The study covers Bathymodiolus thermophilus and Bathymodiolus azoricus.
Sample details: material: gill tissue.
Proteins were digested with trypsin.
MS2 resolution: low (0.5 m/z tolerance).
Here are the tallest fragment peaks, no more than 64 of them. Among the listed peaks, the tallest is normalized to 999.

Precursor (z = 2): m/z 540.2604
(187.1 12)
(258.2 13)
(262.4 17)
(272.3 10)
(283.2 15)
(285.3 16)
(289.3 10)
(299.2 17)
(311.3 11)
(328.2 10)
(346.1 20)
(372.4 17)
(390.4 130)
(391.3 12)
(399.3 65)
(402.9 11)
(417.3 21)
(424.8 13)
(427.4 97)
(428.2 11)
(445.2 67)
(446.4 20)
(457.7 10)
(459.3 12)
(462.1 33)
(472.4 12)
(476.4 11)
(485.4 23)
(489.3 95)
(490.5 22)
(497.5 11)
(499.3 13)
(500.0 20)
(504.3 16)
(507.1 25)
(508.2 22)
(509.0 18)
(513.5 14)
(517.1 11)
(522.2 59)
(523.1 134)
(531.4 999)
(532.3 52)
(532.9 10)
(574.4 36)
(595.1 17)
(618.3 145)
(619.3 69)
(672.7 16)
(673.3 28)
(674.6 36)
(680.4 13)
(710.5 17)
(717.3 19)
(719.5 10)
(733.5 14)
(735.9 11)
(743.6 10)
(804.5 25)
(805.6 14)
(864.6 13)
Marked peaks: 390.4 y(3), 489.3 y(4), 618.3 y(5), 804.5 y(7), 462.1 b(4), 346.1 b(3)-NH3, 445.2 b(4)-NH3, 574.4 b(5)-NH3, 673.3 b(6)-NH3, 531.4 p-H2O++, 391.3 y(3) iso1, 446.4 b(4)-NH3 iso1, 490.5 y(4) iso1, 619.3 y(5) iso1, 805.6 y(7) iso1
Proposed peptide: QM(ox)SVEVTNR (0.99)
Calculated mass: 1078.5077 Da
Mass error: -1.4 ppm
Matched intensity: 63%
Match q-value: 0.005
Measured neutral mass: 1078.506 Da